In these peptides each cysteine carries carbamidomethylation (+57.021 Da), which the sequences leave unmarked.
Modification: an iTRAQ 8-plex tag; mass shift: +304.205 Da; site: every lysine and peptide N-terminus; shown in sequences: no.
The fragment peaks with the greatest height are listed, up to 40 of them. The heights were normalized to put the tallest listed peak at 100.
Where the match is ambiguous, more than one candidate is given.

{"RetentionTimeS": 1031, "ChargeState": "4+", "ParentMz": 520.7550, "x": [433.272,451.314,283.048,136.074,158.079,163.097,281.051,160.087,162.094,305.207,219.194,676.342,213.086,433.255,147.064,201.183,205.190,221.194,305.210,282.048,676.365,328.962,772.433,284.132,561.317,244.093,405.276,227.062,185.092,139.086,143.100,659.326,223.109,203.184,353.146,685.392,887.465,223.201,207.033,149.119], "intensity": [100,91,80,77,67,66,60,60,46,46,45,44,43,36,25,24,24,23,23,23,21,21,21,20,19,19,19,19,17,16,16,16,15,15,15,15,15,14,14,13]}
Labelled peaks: immonium Y (136.074) | a1 (405.276) | b1 (433.272) | y1 (451.314) | b3-NH3 (659.326) | b3 (676.365) | y5 (887.465)
Hits:
* QQDPDASM(ox)DSYAK | 90%
Modified residues: oxidation on M8
Formula: C73[13C]14H138N22[15N]2O32S
Calculated monoisotopic mass: 2079.0040 Da
Intensity explained: 25%
Residues the ladder does not order: Q2-D3, P4-M8, D9-A12

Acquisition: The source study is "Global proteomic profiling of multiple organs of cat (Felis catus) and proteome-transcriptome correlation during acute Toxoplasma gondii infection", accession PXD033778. Source species: Felis catus. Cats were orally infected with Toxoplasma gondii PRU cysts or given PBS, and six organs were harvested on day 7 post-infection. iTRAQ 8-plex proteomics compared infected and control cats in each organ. Experimental condition: time: 7 days post-infection. The proteins were cleaved with trypsin. Tandem mass spectra were obtained on TripleTOF 5600.